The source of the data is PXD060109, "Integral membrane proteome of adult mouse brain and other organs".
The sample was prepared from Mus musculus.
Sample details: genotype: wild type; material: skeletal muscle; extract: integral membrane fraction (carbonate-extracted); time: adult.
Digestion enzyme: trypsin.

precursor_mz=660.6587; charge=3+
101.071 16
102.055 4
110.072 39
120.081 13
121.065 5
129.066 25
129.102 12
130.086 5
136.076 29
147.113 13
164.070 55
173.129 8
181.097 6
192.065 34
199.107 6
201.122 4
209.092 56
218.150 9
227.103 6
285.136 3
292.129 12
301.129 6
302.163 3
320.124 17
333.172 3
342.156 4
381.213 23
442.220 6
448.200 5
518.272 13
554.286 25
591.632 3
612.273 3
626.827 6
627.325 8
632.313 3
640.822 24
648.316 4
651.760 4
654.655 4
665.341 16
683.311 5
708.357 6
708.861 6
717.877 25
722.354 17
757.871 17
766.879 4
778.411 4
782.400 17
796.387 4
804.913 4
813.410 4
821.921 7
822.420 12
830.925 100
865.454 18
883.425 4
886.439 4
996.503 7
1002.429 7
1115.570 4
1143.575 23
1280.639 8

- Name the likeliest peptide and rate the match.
  (+27.99)-YQPEGGRDAISIFHYAK, highly likely

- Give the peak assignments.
  Imm-Q at 101.07, Imm-E at 102.06, Imm-H at 110.07, Imm-F at 120.08, y1-H2O at 129.10, y1-NH3 at 130.09, Imm-Y at 136.08, y1 at 147.11, a1 at 164.07, b1 at 192.07, internal-PE-CO at 199.11, y2-NH3 at 201.12, internal-PE-H2O at 209.09, y2 at 218.15, internal-PE at 227.10, internal-FH at 285.14, a2 at 292.13, internal-HY at 301.13, b2 at 320.12, y5^2 at 333.17, y3 at 381.21, internal-FHY at 448.20, y4 at 518.27, y15^3 at 554.29, internal-PEGGRD at 612.27, y5-NH3 at 648.32, p-H2O^3 at 654.66, y5 at 665.34, y13^2 at 717.88, y14^2 at 782.40, y15-H2O^2 at 821.92, y15-NH3^2 at 822.42, y15^2 at 830.93, y7 at 865.45, y16-NH3^2 at 886.44, b9 at 1002.43